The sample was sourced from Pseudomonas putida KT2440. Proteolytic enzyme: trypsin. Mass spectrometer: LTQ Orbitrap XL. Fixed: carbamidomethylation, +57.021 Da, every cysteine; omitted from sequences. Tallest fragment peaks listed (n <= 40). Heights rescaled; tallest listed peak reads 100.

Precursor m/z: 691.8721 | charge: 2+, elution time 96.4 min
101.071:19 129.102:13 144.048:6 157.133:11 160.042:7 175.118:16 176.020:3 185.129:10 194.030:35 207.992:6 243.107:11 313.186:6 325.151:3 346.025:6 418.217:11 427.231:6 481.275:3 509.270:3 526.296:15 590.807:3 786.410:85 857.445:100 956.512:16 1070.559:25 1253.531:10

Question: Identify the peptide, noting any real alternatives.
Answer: ALQNVAPSQLADR
Est. probability: 0.99

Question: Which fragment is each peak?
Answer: imm Q = 101.071, a2 = 157.133, y1 = 175.118, b2 = 185.129, int QN = 243.107, b3 = 313.186, b4 = 427.231, b5-NH3 = 509.270, b5 = 526.296, y11-H2O++ = 590.807, y7 = 786.410, y8 = 857.445, y9 = 956.512, y10 = 1070.559

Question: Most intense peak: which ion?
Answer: At m/z 857.445: y8, corresponding to the last 8 residues (APSQLADR), charge 1+.

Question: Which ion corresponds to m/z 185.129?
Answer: The annotation at m/z 185.129 is b2, which stands for the first 2 residues (AL), charge 1+.

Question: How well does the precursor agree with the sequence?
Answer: m/z (calc) = 691.8730; error = -1.2 ppm.

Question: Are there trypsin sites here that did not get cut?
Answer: Missed sites: 0.